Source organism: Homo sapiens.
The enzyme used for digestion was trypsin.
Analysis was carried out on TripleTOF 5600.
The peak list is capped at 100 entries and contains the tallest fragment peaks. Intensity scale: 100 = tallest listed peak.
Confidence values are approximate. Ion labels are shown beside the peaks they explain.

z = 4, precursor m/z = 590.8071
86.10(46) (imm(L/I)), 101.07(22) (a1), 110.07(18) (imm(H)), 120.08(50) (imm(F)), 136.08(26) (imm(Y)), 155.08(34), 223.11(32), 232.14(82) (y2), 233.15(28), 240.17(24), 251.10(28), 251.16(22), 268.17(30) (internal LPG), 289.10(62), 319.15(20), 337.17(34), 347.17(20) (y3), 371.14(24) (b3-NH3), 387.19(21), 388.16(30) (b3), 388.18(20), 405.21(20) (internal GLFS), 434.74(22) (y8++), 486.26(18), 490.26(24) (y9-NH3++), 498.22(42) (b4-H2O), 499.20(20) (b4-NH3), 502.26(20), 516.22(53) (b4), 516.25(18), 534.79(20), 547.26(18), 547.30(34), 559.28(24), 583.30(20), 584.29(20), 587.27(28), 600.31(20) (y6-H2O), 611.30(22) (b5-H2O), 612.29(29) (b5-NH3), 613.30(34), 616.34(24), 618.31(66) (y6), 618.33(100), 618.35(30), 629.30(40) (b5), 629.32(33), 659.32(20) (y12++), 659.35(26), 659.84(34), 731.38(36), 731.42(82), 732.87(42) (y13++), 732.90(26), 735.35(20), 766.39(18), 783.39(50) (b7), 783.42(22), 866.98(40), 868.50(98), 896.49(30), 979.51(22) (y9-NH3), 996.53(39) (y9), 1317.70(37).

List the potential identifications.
{"QVC[+57.0215]QLPGLFSYAQHIASIDGR": "firm, 99%"}